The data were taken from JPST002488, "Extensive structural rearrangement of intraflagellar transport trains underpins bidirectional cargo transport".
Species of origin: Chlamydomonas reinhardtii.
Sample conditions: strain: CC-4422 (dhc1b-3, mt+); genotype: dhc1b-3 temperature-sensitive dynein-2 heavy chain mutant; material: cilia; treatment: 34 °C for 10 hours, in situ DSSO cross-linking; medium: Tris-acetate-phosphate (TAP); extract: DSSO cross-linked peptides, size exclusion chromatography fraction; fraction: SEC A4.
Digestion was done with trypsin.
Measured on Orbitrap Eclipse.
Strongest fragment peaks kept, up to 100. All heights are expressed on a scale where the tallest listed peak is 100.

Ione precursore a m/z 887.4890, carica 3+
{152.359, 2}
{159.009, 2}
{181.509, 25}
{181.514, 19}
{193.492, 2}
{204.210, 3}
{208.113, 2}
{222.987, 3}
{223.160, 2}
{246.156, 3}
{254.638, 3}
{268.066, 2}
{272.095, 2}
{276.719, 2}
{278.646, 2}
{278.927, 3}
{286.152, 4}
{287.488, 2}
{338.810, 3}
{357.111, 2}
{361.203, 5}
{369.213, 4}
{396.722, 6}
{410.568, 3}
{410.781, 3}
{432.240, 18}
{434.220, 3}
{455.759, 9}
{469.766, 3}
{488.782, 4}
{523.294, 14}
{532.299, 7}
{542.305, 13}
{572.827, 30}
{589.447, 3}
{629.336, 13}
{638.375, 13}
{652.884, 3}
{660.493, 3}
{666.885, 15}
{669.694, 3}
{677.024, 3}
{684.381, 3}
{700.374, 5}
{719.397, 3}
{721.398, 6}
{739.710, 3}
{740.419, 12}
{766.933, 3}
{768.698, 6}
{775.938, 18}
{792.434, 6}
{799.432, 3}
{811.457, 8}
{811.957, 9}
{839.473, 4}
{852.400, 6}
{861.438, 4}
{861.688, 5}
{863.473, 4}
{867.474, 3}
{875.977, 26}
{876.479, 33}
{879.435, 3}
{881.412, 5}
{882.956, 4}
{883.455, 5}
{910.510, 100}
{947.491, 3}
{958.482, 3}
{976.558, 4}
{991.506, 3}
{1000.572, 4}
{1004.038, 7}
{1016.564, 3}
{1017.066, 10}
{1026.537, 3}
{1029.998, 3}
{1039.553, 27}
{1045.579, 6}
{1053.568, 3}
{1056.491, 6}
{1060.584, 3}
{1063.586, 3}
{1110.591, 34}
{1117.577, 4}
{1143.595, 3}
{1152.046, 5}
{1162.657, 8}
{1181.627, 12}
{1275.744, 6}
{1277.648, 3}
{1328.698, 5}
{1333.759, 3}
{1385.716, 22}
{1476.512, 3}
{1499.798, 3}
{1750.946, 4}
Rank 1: REPPAAVAALSVLGFAAEPLASPAGAAR - 99%
Mods: none; Precursor mass error: +0.2 ppm; Explained intensity: 69%; Bond coverage: 17 of 27; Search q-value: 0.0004; Protein match: Uncharacterized protein (CHLRE_06g289600v5, A0A2K3DQB5); Protein positions: 1577-1604; Organism: Chlamydomonas reinhardtii
What each peak is: 246.16 = y2; 286.15 = b2; 361.20 = b7^2; 369.21 = internal-PLAS; 396.72 = b8^2; 432.24 = b9^2; 455.76 = y10^2; 488.78 = b10^2; 523.29 = b11-18^2; 532.30 = b11^2; 542.31 = y6; 572.83 = b12-18^2; 629.34 = y7; 638.38 = b13^2; 666.89 = b14^2; 700.37 = y8; 721.40 = b7; 740.42 = b15^2; 766.93 = b16-18^2; 775.94 = b16^2; 792.43 = b8; 799.43 = y17^2; 811.46 = b17^2; 811.96 = b17^2 13C; 863.47 = b9; 875.98 = b18^2; 876.48 = b18^2 13C; 910.51 = y10; 976.56 = b10; 1016.56 = b21^2; 1039.55 = y11; 1045.58 = b11-18; 1063.59 = b11; 1110.59 = y12; 1162.66 = b12; 1181.63 = y13; 1275.74 = b13; 1328.70 = y14; 1385.72 = y15; 1750.95 = b18